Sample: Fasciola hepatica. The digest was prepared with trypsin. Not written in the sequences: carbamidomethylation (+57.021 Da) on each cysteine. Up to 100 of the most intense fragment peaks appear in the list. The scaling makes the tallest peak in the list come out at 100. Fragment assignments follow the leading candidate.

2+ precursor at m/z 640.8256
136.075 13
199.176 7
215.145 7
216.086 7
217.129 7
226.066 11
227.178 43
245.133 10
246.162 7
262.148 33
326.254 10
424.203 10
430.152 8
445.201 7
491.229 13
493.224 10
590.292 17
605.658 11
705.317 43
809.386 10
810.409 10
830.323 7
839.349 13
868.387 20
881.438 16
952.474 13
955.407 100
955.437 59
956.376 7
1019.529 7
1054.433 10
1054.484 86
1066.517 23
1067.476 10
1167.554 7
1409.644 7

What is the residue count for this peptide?
11 residues in total.

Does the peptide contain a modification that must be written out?
No reportable modification.

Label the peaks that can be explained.
- 136.075: imm. Y
- 227.178: b2
- 262.148: y2
- 491.229: y4
- 590.292: y5
- 705.317: y6
- 868.387: y7
- 955.407: y8
- 1054.484: y9
- 1167.554: y10

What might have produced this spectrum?
ILVSYDVNDSR [near certain, 99%]

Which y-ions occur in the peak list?
y2, y4, y5, y6, y7, y8, y9 and y10.

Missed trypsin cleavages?
Count: 0.